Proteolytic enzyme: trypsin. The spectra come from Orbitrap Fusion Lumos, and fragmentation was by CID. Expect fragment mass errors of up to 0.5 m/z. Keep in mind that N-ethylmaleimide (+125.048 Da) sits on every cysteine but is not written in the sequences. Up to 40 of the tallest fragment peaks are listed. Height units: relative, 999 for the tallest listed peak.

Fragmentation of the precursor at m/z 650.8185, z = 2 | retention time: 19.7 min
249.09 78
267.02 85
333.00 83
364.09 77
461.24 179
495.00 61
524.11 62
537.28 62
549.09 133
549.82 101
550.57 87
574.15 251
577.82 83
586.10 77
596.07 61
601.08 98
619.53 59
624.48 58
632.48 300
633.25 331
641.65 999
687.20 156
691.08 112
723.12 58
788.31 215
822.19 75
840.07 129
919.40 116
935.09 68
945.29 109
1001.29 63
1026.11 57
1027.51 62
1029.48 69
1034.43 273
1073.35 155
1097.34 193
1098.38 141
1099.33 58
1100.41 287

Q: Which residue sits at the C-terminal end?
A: R, arginine.

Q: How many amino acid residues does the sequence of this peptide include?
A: Length: 11 residues.

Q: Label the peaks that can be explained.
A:
* 333.00 = y3 +TGR
* 461.24 = y4 +Q
* 574.15 = y5 +L
* 687.20 = y6 +I
* 788.31 = y7 +T
* 919.40 = y8 +M
* 1034.43 = y9 +D
* 267.02 = b2 +EH
* 249.09 = b2-H2O
* 495.00 = b4-H2O
* 596.07 = b5-H2O
* 822.19 = b7-H2O
* 641.65 = precursor-H2O^2+

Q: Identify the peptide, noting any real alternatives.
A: EHDMTILQTGR
P(correct): 99%
Not ruled out: none found